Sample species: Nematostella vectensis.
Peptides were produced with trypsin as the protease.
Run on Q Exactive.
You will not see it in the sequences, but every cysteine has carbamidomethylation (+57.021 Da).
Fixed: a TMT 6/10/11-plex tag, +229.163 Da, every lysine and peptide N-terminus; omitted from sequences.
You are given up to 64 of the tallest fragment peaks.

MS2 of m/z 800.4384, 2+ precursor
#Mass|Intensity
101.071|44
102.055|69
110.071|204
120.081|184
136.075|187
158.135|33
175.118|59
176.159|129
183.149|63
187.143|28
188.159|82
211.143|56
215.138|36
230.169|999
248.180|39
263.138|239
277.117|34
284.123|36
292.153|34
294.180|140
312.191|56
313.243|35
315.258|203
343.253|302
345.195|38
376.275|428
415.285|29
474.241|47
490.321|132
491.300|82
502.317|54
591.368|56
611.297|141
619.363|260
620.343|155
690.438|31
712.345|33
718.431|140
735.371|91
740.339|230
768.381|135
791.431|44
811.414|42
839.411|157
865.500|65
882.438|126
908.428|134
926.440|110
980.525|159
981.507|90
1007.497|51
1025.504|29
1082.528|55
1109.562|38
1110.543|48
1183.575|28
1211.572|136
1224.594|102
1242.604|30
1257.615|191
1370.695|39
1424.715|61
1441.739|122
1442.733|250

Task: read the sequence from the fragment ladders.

Neutral precursor mass: 1598.862 Da, from m/z 800.4384 at charge 2+.

y series, C-terminal end first, starting from the mass of water plus a proton (19.018):
y1 376.275: +357.257 = K(+229.16)
y2 491.300: +115.025 = D
y3 620.343: +129.043 = E
y4 735.371: +115.028 = D
y5 882.438: +147.067 = F
y6 981.507: +99.069 = V
y7 1110.543: +129.036 = possibly E
y8 1257.615: +147.072 = F
From the final y ion to the full peptide (MH+): 342.25 = L/I with the terminal +229.16

The b ladder begins at 1.007 (a proton) and is read from the N-terminus:
b1 343.253: +342.246 = L/I with the terminal +229.16
b2 490.321: +147.068 = F
b3 619.363: +129.042 = possibly E
b4 718.431: +99.068 = V
b5 865.500: +147.069 = F
b6 980.525: +115.025 = D
b7 1109.562: +129.037 = E
b8 1224.594: +115.032 = D
Last b ion to MH+ minus water: 357.26 = K(+229.16)

Sequence with mass gaps: LF[129.042 Da]VFDEDK. Any L could be I.

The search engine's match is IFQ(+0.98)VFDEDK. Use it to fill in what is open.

Q(+0.98) weighs 129.043, for the gap of 129.042.
Whole peptide: calculated 1598.860 Da, measured 1598.862.

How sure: confident, 99%
Ion assignments: 102.06 E immonium, 120.08 F immonium, 230.17 intact tag, 315.26 a1, 343.25 b1, 376.28 y1, 490.32 b2, 491.30 y2, 591.37 a3, 619.36 b3, 620.34 y3, 690.44 a4, 718.43 b4, 735.37 y4, 791.43 precursor-H2O 2+, 865.50 b5, 882.44 y5, 980.53 b6, 981.51 y6, 1109.56 b7, 1110.54 y7, 1224.59 b8, 1257.62 y8